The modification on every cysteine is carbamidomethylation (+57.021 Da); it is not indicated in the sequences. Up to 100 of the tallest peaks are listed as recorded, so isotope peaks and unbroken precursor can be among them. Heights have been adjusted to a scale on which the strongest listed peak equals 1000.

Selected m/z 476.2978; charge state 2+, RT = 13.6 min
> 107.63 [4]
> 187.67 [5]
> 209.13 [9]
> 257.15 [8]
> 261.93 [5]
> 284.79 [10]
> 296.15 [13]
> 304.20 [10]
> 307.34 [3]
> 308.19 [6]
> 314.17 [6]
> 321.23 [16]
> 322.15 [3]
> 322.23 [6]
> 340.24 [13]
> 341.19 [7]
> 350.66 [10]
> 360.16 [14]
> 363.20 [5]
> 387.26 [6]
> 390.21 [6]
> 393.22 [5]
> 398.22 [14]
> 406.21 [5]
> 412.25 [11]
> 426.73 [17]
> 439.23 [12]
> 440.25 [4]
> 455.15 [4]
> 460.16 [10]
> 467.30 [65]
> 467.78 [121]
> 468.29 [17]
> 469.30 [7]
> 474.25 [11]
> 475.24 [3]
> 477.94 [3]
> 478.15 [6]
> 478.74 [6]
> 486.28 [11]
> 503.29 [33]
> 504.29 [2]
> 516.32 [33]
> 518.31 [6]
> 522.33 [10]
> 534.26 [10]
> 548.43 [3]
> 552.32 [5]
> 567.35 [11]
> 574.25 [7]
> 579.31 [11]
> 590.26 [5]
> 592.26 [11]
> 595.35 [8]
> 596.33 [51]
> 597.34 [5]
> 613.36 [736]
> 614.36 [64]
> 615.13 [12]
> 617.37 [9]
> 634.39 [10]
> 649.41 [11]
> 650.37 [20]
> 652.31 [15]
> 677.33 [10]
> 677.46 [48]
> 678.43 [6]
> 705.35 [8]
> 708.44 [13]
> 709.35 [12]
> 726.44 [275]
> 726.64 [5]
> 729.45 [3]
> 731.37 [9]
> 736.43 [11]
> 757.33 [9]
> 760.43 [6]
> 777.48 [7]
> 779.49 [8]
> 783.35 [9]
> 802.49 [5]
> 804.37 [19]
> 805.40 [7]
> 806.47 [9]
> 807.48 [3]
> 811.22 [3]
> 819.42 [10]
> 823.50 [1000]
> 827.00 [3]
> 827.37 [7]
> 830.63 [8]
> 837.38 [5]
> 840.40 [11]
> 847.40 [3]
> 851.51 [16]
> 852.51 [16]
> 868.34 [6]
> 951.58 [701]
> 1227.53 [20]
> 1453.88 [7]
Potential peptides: {"KPLPEIVR": 0.99}
Modified residues: none
Chemical formula: C44H78N12O11
Explained intensity: 63%
Bonds covered: 6 of 7
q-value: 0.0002
Protein's organism: Periconia digitata
Residues the ladder does not order: I6-V7
Peaks accounted for: 823.50 y7, 613.36 y5, 726.44 y6, 467.78 parent-NH3^2, 467.30 parent-H2O^2, 614.36 y5 iso1, 596.33 y5-NH3, 516.32 y4, 321.23 b3-H2O, 708.44 y6-H2O, 412.25 y7^2, 209.13 b2-NH3, 806.47 y7-NH3, 595.35 y5-H2O, 777.48 b7, 322.23 b3-H2O iso1, 308.19 internal PLP, 387.26 y3, 597.34 y5-NH3 iso1, 807.48 y7-NH3 iso1

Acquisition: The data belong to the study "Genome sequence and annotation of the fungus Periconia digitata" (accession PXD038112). Sample: Periconia digitata. Conditions of this sample: strain: Y3 (CNCM I-4278); material: mycelium. The protease used was trypsin. The instrument was timsTOF Pro.